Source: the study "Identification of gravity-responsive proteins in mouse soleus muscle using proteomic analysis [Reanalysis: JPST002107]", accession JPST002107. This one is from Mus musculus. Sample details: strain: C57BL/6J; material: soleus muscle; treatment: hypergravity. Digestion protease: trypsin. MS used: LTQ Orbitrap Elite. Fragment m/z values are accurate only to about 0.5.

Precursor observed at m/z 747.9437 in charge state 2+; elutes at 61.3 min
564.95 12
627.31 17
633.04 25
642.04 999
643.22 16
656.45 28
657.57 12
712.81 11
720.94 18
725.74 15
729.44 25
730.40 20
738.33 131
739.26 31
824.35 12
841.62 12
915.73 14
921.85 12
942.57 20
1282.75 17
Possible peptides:
* LVPGWTK(+57.02)PITIGR (low)
Peaks accounted for: 642.04 is y11++; 656.45 is y6+; 657.57 is y6+ iso1; 942.57 is y8+